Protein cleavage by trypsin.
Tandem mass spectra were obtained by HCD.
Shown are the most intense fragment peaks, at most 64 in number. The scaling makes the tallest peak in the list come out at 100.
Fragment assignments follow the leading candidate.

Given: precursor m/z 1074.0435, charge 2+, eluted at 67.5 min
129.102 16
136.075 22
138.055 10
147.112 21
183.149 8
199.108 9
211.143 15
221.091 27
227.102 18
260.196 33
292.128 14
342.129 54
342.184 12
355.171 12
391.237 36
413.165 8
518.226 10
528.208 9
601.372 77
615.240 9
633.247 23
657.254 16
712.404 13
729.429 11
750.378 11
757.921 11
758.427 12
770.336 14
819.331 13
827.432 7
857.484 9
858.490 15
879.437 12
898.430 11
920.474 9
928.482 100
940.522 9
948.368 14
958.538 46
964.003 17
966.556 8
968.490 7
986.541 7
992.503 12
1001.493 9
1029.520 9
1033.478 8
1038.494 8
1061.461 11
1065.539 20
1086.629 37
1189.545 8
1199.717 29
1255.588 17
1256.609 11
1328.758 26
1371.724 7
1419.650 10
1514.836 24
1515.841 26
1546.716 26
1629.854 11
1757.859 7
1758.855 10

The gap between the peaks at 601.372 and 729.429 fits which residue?
With a residue mass of 128.059, glutamine (Q) matches the gap of 128.057.

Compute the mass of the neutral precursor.
Using (m/z − 1.00728) × 2, the mass is 2146.072 Da.

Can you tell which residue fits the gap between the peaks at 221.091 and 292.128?
The distance between the peaks is 71.037, which fits the residue mass of alanine (A), 71.037.

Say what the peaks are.
y15^2 (928.482); y5 (601.372); internal-PED (342.129); y8 (958.538); y9 (1086.629); y3 (391.237); y2 (260.196); y10 (1199.717); b2 (221.091); y11 (1328.758); y12 13C (1515.841); b13 (1546.716); y12 (1514.836); b6 (633.247); Y immonium (136.075); y1 (147.112); prec-17^2 (1065.539); internal-PE (227.102); y16^2 (964.003); y1-18 (129.102); internal-PEDWE (657.254); internal-PL (211.143); b8 (948.368); b3 (292.128); internal-PEDWEL (770.336); y6-17 (712.404); b7 (819.331); internal-PLM (342.184); y12^2 13C (758.427); y17^2 (992.503); b9 (1061.461); y6 (729.429); y12^2 (757.921); y13 (1629.854); b5 (518.226); internal-PEDW (528.208); y8-18 (940.522); y7 (857.484); b6-18 (615.240); internal-PE-28 (199.108); internal-PL-28 (183.149); internal-APED (413.165); b10 (1189.545)

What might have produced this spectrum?
YGAPEDWELKTQQPLMLK
Match probability: 99%

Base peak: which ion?
m/z 928.482 is assigned as y15^2, that is, the last 15 residues (PEDWELKTQQPLMLK), charge 2+.

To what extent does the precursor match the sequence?
Calculated m/z 1074.0457 implies an error of -2.1 ppm.

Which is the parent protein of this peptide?
Tubulin-specific chaperone E (TBCE, Q15813), residues 425 to 442.

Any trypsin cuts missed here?
1 missed, following K10.